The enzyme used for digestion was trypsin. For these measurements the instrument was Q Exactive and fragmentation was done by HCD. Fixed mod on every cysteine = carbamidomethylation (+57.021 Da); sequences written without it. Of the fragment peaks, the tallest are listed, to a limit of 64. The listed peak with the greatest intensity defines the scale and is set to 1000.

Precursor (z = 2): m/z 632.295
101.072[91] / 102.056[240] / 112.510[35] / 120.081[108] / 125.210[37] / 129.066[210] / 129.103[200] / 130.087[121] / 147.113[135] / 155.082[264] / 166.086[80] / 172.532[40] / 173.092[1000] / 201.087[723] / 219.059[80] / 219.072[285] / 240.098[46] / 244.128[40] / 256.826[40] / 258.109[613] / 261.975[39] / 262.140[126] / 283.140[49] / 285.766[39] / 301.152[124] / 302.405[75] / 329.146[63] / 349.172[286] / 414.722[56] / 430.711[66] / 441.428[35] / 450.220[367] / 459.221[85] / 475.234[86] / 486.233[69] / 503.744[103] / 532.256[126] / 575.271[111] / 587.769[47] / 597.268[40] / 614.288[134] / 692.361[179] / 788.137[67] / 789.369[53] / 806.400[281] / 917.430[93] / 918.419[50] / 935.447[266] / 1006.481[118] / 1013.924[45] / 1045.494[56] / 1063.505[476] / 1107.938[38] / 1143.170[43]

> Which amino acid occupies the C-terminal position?
Lysine [K].

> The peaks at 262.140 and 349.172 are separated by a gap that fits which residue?
The gap amounts to 87.032; the matching residue is serine (S) at residue mass 87.032.

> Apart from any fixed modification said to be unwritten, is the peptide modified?
Yes, this peptide carries a diglycine remnant of ubiquitin on K7.

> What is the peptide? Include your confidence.
1) AEGAENK(gg)TSDK | very high, 99%

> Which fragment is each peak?
internal GA-CO = 101.072 | E immonium = 102.056 | internal GA = 129.066 | y(1)-H2O = 129.103 | y(1)-NH3 = 130.087 | y(1) = 147.113 | a(2) = 173.092 | b(2) = 201.087 | b(3)-H2O = 240.098 | y(2)-H2O = 244.128 | b(3) = 258.109 | y(2) = 262.140 | a(4) = 301.152 | b(4) = 329.146 | y(3) = 349.172 | y(4) = 450.220 | y(7)-H2O(2+) = 459.221 | internal ENK(gg) = 486.233 | y(8)(2+) = 503.744 | y(9)(2+) = 532.256 | y(10)-H2O(2+) = 587.769 | y(5) = 692.361 | y(6)-NH3 = 789.369 | y(6) = 806.400 | y(7)-H2O = 917.430 | y(7)-NH3 = 918.419 | y(7) = 935.447 | y(8) = 1006.481 | y(9)-H2O = 1045.494 | y(9) = 1063.505